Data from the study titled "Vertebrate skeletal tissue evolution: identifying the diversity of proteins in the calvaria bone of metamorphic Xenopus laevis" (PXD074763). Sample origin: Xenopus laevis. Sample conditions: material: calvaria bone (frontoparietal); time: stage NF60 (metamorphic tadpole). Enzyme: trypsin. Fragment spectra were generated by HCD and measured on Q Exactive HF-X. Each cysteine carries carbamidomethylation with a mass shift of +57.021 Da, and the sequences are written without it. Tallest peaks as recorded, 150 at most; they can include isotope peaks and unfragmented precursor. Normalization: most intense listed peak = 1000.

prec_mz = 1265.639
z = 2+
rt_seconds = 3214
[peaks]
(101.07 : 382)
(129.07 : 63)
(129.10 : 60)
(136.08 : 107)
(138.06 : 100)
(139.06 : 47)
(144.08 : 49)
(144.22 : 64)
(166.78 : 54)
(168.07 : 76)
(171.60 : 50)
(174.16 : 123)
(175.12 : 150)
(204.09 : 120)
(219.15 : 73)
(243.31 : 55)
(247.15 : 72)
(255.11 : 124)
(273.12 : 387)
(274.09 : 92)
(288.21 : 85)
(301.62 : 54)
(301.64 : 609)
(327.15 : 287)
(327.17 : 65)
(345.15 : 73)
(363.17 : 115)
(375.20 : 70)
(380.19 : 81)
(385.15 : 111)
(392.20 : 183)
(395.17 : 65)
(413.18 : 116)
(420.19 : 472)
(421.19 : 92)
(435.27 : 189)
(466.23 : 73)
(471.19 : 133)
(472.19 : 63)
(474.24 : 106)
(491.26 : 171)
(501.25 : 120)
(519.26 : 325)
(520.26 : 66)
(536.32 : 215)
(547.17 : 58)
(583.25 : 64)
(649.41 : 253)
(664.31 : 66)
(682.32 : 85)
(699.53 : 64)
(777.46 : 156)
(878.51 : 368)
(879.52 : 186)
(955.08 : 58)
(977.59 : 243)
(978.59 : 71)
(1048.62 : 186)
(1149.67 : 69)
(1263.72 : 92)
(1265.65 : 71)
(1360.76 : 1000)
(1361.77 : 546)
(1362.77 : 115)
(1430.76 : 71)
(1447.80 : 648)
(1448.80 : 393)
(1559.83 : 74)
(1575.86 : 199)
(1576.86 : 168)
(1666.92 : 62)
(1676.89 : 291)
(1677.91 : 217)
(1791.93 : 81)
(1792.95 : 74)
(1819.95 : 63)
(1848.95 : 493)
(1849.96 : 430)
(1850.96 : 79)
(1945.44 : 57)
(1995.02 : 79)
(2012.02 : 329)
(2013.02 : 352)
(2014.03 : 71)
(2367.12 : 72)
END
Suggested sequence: GSQFVYGDTQSPNTAVTQLTFLR
P(correct): 99%
Mods: none
Intensity explained: 76%
Cleavages seen: 20 of 22
Protein: Collagen alpha-1(II) chain (col5a2.S, A0A8J0U0T1)
Protein's organism: Xenopus laevis
Annotation:
101.07 imm. Q
136.08 imm. Y
175.12 y1
219.15 FV-CO internal
247.15 FV internal
255.11 b3-H2O
273.12 b3
288.21 y2
345.15 SQF-H2O internal
363.17 SQF internal
375.20 QFV internal
392.20 a4
420.19 b4
421.19 b4 13C
435.27 y3
491.26 a5
501.25 b5-H2O
519.26 b5
520.26 b5 13C
536.32 y4
649.41 y5
664.31 b6-H2O
682.32 b6
777.46 y6
878.51 y7
879.52 y7 13C
977.59 y8
978.59 y8 13C
1048.62 y9
1149.67 y10
1263.72 y11
1360.76 y12
1361.77 y12 13C
1362.77 y12 13C2
1430.76 y13-NH3
1447.80 y13
1448.80 y13 13C
1575.86 y14
1576.86 y14 13C
1676.89 y15
1677.91 y15 13C
1791.93 y16
1792.95 y16 13C
1848.95 y17
1849.96 y17 13C
1850.96 y17 13C2
2012.02 y18
2013.02 y18 13C
2014.03 y18 13C2